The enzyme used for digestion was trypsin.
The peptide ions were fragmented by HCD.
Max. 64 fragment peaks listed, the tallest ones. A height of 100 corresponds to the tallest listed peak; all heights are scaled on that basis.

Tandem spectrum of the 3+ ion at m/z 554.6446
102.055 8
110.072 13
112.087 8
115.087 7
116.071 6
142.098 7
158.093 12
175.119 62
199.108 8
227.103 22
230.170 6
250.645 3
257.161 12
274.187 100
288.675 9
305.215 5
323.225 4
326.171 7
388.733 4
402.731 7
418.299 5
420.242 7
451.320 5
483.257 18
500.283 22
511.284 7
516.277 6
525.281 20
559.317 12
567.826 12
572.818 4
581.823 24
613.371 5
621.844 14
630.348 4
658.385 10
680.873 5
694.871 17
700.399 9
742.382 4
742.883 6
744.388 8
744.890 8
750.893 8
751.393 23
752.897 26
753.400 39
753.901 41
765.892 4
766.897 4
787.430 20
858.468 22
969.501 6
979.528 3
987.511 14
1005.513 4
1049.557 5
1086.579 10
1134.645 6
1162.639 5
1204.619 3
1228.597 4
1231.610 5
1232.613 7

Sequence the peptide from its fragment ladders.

The neutral mass calculated from the precursor m/z 554.6446 and charge 3+ is 1660.912 Da.

y-ion ladder, read starting at the C-terminus, from H2O plus a proton (19.018):
y1 175.119: +156.101 = R
y2 274.187: +99.068 = V
y4 500.283: +226.096 = perhaps E + P (order unknown)
y5 613.371: +113.088 = L/I
y6 700.399: +87.028 = S
y7 787.430: +87.031 = S
y8 858.468: +71.038 = A
y9 987.511: +129.043 = E
y10 1086.579: +99.068 = V
From: last y ion; to: whole peptide (MH+); difference: 575.34 = perhaps D + R, after taking off the terminal +304.21 (order unknown)

From a start of one proton (1.007), the b ions read from the N-terminal end:
b1 420.242: +419.235 = D with the terminal +304.21
b(n) 1049.557: +629.315 = an open gap
b(n) 1162.639: +113.082 = L/I

b 420.242 plus y 1086.579 differs from the neutral mass plus two protons by 156.11 = R

That gives [+304.2071]-DRVEASSL[226.096 Da]VR; these steps do not settle the rest. L = Leu or Ile.

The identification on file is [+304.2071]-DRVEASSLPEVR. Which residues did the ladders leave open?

226.096 Da is PE, whose residues add up to 226.095.
Total: 1660.907 Da calculated, 1660.912 Da from the precursor.

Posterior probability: 99%
Annotated peaks: 102.055: immonium E | 112.087: immonium R-NH3 | 158.093: y1-NH3 | 175.119: y1 | 199.108: int PE-CO | 227.103: int PE | 250.645: y4^2+ | 257.161: y2-NH3 | 274.187: y2 | 288.675: b2^2+ | 305.215: cleaved tag | 326.171: int PEV | 402.731: b4^2+ | 420.242: b1 | 483.257: y4-NH3 | 500.283: y4 | 516.277: b7-H2O^2+ | 525.281: b7^2+ | 559.317: b2-NH3 | 572.818: b8-H2O^2+ | 581.823: b8^2+ | 613.371: y5 | 621.844: y11^2+ | 630.348: b9^2+ | 658.385: b3-NH3 | 694.871: b10^2+ | 700.399: y6 | 787.430: y7 | 858.468: y8 | 969.501: y9-H2O | 987.511: y9 | 1049.557: b7 | 1086.579: y10 | 1134.645: a8 | 1162.639: b8